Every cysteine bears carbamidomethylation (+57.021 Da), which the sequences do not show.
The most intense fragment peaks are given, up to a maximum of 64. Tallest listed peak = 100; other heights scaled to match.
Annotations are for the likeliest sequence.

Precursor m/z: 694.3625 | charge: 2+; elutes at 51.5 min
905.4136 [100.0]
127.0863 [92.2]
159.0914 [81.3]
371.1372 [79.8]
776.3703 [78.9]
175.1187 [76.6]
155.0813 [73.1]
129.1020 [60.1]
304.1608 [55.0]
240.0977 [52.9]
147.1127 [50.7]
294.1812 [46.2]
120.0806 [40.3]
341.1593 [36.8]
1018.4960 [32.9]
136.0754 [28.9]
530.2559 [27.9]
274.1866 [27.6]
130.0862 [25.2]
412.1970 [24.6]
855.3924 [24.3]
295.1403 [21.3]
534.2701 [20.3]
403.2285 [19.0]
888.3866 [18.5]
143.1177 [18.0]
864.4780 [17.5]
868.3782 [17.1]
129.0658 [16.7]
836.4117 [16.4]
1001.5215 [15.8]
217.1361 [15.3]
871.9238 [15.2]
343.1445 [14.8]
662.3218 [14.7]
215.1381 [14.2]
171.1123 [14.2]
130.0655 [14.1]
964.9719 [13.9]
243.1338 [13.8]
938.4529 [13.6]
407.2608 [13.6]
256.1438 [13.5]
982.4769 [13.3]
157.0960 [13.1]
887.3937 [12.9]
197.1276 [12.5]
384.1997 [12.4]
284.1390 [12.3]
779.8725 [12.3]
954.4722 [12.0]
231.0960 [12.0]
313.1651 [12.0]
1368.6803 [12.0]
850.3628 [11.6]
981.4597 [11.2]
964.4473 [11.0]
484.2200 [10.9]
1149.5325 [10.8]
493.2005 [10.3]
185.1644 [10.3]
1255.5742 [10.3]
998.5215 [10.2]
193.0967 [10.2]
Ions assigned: no ion series assigned
Possible sequences: no peptide assigned
Neutral mass: 1386.710 Da

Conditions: Taxon: Homo sapiens. Sample conditions: strain: HepG2-NTCP-K7; material: cell extract; time: 5 min; extract: streptavidin bead pull-down, urea elution. Enzyme used for proteolysis: trypsin. How were the spectra acquired? On Orbitrap Exploris 480, using HCD.